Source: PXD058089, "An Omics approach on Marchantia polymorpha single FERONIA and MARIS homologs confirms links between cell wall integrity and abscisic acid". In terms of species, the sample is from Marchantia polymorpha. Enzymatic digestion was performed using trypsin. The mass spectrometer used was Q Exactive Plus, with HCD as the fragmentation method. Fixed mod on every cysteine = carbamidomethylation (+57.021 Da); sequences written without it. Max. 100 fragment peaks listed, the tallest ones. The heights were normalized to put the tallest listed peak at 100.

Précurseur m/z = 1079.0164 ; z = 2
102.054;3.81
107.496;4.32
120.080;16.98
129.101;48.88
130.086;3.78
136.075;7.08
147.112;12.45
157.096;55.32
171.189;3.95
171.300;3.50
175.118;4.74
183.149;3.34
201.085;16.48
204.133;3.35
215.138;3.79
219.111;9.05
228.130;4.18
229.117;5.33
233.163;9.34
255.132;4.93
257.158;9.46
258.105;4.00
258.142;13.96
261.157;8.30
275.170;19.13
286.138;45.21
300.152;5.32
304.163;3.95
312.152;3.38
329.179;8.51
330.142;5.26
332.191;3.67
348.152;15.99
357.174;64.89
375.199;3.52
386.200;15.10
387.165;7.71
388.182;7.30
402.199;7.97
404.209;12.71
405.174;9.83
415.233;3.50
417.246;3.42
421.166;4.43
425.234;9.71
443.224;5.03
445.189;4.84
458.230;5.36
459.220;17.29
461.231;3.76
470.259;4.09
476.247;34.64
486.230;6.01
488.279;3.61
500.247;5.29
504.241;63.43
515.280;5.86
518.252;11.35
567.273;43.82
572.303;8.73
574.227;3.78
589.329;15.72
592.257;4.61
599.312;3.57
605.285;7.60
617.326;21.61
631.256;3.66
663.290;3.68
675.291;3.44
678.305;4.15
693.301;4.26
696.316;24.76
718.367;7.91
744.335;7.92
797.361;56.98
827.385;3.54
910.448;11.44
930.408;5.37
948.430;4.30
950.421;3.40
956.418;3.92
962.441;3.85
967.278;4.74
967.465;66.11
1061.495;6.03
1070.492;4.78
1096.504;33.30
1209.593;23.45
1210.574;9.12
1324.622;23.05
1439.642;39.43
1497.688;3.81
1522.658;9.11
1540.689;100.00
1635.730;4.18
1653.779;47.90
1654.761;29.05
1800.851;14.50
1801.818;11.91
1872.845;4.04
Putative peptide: GVEAFITDDLEGLTEYEQK
Est. probability: 99%
Next best: none found
Modified residues: none; Molecular formula: C95H145N21O36; Calculated monoisotopic mass: 2156.0161 Da; Error: +1.0 ppm; Matched intensity: 79%; Backbone bonds with an ion: 17 of 18; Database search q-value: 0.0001; Measured neutral mass: 2156.018 Da; Order not shown by the fragments: G1-V2
Assignments: 147.112 [y1] | 275.170 [y2] | 404.209 [y3] | 567.273 [y4] | 696.316 [y5] | 797.361 [y6] | 910.448 [y7] | 967.465 [y8] | 1096.504 [y9] | 1209.593 [y10] | 1324.622 [y11] | 1439.642 [y12] | 1540.689 [y13] | 1653.779 [y14] | 827.385 [y14 2+] | 1800.851 [y15] | 157.096 [b2] | 286.138 [b3] | 357.174 [b4] | 504.241 [b5] | 617.326 [b6] | 718.367 [b7] | 948.430 [b9] | 1061.495 [b10] | 130.086 [y1-NH3] | 257.158 [y2-H2O] | 386.200 [y3-H2O] | 678.305 [y5-H2O] | 486.230 [b5-H2O] | 599.312 [b6-H2O] | 930.408 [b9-H2O] | 129.101 [a2] | 258.142 [a3] | 329.179 [a4] | 476.247 [a5] | 589.329 [a6] | 1070.492 [precursor-NH3 2+] | 201.085 [int. EA] | 215.138 [int. IT] | 219.111 [int. AF] | 229.117 [int. VE] | 233.163 [int. FI-CO] | 258.105 [int. EQ] | 261.157 [int. FI] | 300.152 [int. VEA] | 330.142 [int. EAF-H2O] | 332.191 [int. AFI] | 348.152 [int. EAF] | 421.166 [int. YEQ] | 445.189 [int. ITDD] | 102.054 [E immonium] | 120.080 [F immonium] | 136.075 [Y immonium]